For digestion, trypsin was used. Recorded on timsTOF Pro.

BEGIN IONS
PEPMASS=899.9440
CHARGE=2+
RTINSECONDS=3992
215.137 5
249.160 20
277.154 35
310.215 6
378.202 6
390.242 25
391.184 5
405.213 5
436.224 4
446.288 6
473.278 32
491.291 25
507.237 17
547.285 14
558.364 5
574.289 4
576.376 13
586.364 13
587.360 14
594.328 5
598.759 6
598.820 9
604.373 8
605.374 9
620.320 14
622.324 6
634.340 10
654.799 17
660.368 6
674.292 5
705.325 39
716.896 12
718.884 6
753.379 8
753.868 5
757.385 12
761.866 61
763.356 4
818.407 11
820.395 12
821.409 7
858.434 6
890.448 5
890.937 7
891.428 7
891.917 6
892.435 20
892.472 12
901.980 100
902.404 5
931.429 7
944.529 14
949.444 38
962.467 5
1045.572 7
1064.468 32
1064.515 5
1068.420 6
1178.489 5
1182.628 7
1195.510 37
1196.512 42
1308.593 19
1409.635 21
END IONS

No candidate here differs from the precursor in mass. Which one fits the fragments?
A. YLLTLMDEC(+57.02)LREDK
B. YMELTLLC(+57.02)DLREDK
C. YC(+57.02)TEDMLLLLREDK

A

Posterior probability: 99%
Fragment annotation:
391.18 y3+
547.29 y4+
660.37 y5+
820.40 y6+
949.44 y7+
1064.47 y8+
1195.51 y9+
1308.59 y10+
654.80 y10++
1409.64 y11+
705.33 y11++
761.87 y12++
818.41 y13++
277.15 b2+
390.24 b3+
491.29 b4+
604.37 b5+
931.43 y7-H2O+
1178.49 y9-NH3+
473.28 b4-H2O+
586.36 b5-H2O+
249.16 a2+
576.38 a5+
890.94 precursor-H2O++
891.43 precursor-NH3++
215.14 LT internal
1196.51 y9+ 13C